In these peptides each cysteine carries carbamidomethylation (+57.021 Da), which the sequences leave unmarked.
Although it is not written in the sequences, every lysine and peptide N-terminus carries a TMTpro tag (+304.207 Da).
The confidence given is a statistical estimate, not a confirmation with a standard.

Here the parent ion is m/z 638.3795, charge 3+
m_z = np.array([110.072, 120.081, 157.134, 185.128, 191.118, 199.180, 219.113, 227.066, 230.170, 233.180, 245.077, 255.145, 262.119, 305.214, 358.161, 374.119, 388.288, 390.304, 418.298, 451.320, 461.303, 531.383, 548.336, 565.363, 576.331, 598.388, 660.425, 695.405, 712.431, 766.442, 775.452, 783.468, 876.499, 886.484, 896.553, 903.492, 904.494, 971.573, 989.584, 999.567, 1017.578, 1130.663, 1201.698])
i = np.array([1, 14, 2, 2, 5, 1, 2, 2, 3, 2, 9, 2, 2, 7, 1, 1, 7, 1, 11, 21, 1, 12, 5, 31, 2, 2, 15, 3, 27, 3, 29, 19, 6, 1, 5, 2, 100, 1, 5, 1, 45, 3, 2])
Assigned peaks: F immonium = 120.08; int IA-CO = 157.13; int IA = 185.13; int AF-CO = 191.12; int AF = 219.11; int ED-H2O = 227.07; int ED = 245.08; int FN = 262.12; cleaved tag = 305.21; int LED = 358.16; int EDE = 374.12; a1+ = 390.30; b1+ = 418.30; y1+ = 451.32; b2+ = 531.38; y2-NH3+ = 548.34; y2+ = 565.36; b3+ = 660.43; y3-NH3+ = 695.41; y3+ = 712.43; y4-NH3+ = 766.44; b4+ = 775.45; y4+ = 783.47; a5+ = 876.50; b5-H2O+ = 886.48; y5+ = 896.55; b5+ = 904.49; a6+ = 989.58; b6-H2O+ = 999.57; b6+ = 1017.58; b7+ = 1130.66; b8+ = 1201.70
Match: LLEDEIIAFNK
Conf.: 99%
Chemical formula: C76[13C]14H147N15[15N]4O25
Error: +0.0 ppm
Backbone bonds with an ion: 10 of 10
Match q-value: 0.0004
Species: Python bivittatus
Observed mass: 1912.117 Da
Residues whose order the peaks leave open: none

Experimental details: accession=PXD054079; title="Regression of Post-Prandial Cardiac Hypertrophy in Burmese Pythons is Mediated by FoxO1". Organism of origin: Python bivittatus. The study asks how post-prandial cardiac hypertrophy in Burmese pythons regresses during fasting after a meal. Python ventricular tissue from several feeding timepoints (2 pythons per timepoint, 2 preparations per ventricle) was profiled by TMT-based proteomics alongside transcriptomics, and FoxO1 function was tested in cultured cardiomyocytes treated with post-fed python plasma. Conditions of this sample: material: heart ventricle tissue; mixed: pooled feeding timepoints (TMT multiplex). Peptides were generated by digestion with trypsin. Note that the instrument was Q Exactive HF-X. Charge deconvolution was applied to those fragments whose charge was readable.